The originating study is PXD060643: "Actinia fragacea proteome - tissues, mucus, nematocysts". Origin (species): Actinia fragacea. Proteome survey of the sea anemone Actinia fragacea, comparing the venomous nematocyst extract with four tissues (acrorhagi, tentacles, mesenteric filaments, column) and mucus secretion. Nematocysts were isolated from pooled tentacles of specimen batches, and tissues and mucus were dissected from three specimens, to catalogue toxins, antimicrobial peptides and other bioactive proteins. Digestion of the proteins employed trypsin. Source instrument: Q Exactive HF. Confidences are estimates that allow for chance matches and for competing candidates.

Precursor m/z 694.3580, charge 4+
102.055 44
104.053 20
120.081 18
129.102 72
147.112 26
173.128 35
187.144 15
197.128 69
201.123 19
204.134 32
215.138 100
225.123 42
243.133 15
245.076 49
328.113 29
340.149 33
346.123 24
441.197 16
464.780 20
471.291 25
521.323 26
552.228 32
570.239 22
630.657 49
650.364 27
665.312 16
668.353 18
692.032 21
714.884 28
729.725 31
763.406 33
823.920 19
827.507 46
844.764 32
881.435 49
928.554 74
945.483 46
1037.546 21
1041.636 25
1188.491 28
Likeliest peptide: ELDETLAIKDSMEEELTSLRPAVGK (confidence 0.99)
Precursor mass error: -1.0 ppm
Intensity explained: 87%
Backbone bonds with an ion: 16 of 24
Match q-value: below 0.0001
Source protein: GRIP and coiled-coil domain-containing protein 2-like (LOC116301995, A0A6P8IJG5)
Protein positions: 767-791
Order taken from the database: E1-L2, D3-E4, S11-M12, S18-R20, P21-V23
Assignments: y_1 at 147.112, y_2 at 204.134, y_5 at 471.291, y_8 at 827.507, y_9 at 928.554, y_9++ at 464.780, y_10 at 1041.636, y_10++ at 521.323, y_12++ at 650.364, y_13++ at 714.884, y_15++ at 823.920, y_16++ at 881.435, y_17++ at 945.483, y_17+++ at 630.657, y_18+++ at 668.353, y_19++ at 1037.546, y_19+++ at 692.032, y_20+++ at 729.725, y_21+++ at 763.406, y_23+++ at 844.764, b_2 at 243.133, y_1-H2O at 129.102, b_2-H2O at 225.123, b_3-H2O at 340.149, b_5-H2O at 570.239, b_12-NH3++ at 665.312, a_1 at 102.055, a_2 at 215.138, int SL-CO at 173.128, int SL at 201.123, int DE at 245.076, int DET-H2O at 328.113, int DET at 346.123, imm. M at 104.053